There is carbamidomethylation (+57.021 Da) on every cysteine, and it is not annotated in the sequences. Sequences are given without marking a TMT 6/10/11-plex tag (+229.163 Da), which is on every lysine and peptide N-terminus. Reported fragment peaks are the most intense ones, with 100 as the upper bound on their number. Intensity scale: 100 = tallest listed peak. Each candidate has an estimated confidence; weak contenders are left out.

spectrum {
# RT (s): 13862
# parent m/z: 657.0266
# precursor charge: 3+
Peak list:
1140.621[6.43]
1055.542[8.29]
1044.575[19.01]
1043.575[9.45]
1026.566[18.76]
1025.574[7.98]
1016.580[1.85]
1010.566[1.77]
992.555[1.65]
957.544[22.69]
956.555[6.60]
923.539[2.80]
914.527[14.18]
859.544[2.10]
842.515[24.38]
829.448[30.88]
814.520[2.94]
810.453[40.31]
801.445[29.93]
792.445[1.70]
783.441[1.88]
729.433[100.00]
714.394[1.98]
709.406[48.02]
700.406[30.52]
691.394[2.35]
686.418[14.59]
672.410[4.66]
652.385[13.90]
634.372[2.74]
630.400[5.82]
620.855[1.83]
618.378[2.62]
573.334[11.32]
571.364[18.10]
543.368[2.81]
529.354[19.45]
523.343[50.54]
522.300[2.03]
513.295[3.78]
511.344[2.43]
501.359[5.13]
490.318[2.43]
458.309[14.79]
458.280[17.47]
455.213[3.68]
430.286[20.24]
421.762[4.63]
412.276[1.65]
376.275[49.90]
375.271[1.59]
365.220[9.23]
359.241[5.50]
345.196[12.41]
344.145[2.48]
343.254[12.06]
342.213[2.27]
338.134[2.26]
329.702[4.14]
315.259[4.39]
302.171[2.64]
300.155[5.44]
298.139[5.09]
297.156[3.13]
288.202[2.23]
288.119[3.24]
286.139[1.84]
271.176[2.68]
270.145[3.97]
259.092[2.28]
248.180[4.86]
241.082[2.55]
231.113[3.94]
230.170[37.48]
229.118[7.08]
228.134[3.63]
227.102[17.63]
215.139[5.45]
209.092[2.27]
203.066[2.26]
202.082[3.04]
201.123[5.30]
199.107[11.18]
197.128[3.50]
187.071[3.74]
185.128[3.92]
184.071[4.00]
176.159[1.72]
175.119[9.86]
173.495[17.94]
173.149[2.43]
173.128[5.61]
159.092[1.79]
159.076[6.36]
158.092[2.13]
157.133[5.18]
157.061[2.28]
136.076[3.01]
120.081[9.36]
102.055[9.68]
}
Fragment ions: 175.119 y1 | 288.202 y2 | 359.241 y3 | 458.309 y4 | 573.334 y5 | 686.418 y6 | 801.445 y7 | 914.527 y8 | 1043.575 y9 | 1140.621 y10 | 345.196 b1 | 458.280 b2 | 571.364 b3 | 700.406 b4 | 829.448 b5 | 1055.542 b7 | 158.092 y1-NH3 | 271.176 y2-NH3 | 342.213 y3-NH3 | 783.441 y7-H2O | 430.286 a2 | 543.368 a3 | 672.410 a4 | 286.139 internal-DVA | 344.145 internal-DLD | 455.213 internal-PEID | 102.055 immonium E | 230.170 intact tag
Putative IDs:
1. DILEEPEIDLDVALR - 99%
Modified residues: only the fixed ones; Chemical formula: C84[13C]4H146N19[15N]O30; Precursor error: -2.0 ppm; Bond coverage: 14 of 14; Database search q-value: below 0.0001; Order not fixed by the main ion series: none
Likely interfering peptide: LSVEALNSLTGEFK/3 at m/z 656.05, with 376.275 y1 | 523.343 y2 | 529.354 b3 | 652.385 y3 | 709.406 y4 | 729.433 b5 | 810.453 y5 | 842.515 b6 | 923.539 y6 | 956.555 b7 | 1010.566 y7

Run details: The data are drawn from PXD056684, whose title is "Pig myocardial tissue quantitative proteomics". The material is from Sus scrofa domesticus. Recorded for this sample: strain: Large White; material: myocardial tissue. The proteins were cleaved with trypsin. Recorded with HCD fragmentation (instrument: Orbitrap Fusion).